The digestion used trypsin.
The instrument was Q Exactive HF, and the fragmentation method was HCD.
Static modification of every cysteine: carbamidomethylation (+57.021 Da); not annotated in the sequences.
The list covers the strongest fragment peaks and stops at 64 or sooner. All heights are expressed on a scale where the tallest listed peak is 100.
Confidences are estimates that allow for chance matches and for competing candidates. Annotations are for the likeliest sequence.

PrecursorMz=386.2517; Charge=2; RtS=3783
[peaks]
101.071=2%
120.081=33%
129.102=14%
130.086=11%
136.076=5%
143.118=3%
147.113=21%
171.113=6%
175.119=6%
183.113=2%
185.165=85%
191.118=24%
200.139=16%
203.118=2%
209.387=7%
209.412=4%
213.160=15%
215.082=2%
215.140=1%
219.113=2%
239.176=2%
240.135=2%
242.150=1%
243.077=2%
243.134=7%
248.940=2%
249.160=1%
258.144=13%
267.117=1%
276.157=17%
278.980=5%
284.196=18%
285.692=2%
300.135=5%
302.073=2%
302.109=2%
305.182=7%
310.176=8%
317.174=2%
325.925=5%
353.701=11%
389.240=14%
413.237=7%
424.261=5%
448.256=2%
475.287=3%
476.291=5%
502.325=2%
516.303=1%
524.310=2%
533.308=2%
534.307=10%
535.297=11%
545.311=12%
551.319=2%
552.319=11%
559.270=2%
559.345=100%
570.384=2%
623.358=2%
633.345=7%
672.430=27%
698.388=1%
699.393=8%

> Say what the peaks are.
mz,ion
129.10,y(1)-H2O
130.09,y(1)-NH3
143.12,int. IG-CO
147.11,y(1)
171.11,int. IG
185.17,a(2)
213.16,b(2)
215.14,int. LE-CO
243.13,int. LE
258.14,y(2)-H2O
276.16,y(2)
284.20,int. IGL
389.24,y(3)
413.24,int. GLLE
502.33,y(4)
559.35,y(5)
672.43,y(6)

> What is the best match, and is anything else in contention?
{"VIGLLEK": "high"}

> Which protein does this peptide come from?
Septum site-determining protein MinD (BSQ49_04700, A0A3S6QTC1, Liquorilactobacillus hordei), residues 156 to 162.

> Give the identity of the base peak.
At m/z 559.345 the ion is y(5), which denotes the last 5 residues (GLLEK), charge 1+.